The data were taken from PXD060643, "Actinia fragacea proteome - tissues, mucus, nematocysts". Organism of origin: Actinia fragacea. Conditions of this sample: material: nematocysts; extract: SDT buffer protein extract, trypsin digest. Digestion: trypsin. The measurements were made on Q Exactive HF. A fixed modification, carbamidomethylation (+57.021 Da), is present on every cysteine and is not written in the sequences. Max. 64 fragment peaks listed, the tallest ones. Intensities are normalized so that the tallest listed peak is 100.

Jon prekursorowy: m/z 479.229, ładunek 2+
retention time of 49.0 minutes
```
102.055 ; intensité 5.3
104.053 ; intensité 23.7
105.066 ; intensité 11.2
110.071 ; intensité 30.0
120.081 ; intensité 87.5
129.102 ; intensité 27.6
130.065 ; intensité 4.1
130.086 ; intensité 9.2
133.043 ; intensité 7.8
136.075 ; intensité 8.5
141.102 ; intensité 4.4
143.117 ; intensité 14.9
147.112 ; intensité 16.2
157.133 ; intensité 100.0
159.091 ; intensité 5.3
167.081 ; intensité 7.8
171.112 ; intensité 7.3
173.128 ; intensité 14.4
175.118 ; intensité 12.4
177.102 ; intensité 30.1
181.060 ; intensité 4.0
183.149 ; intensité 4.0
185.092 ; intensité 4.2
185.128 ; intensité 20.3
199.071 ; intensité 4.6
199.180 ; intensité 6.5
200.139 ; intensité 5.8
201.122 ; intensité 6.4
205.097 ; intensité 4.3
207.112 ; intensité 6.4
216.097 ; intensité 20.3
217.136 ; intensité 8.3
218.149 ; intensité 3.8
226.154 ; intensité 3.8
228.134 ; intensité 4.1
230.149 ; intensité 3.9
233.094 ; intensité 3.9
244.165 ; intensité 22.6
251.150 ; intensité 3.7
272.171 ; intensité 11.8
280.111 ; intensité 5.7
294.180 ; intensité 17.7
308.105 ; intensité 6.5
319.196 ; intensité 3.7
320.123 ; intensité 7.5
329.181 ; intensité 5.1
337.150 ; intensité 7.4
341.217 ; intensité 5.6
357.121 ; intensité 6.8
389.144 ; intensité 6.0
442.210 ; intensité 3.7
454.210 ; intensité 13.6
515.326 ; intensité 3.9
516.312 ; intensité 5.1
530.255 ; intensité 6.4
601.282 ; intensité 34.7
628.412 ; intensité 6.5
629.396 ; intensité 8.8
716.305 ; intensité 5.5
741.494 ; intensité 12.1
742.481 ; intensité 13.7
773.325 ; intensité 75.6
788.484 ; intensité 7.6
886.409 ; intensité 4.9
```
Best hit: ALGDFCFK (prob. 99%)
Mods: only the fixed ones
Molecular formula: C44H64N10O12S
Theoretical neutral mass: 956.4426 Da
Protein match: protein-serine/threonine phosphatase (LOC116287342, A0A6P8HB30)
Protein positions: 186-193
Precursor neutral mass: 956.443 Da
Ion assignments: 120.081 (Imm-F); 129.102 (y1-H2O); 130.086 (y1-NH3); 133.043 (Imm-C(cam)); 143.117 (internal LG-CO); 147.112 (y1); 157.133 (a2); 171.112 (internal LG); 185.128 (b2); 280.111 (internal FC-CO); 294.180 (y2); 308.105 (internal FC); 320.123 (internal GDF); 454.210 (y3); 601.282 (y4); 716.305 (y5); 773.325 (y6); 886.409 (y7)
Further peaks fit a co-eluting peptide: SQLLLLDR, charge 2, m/z 479.29; its peaks: 175.118 (y1); 216.097 (b2); 329.181 (b3); 516.312 (y4); 629.396 (y5); 742.481 (y6)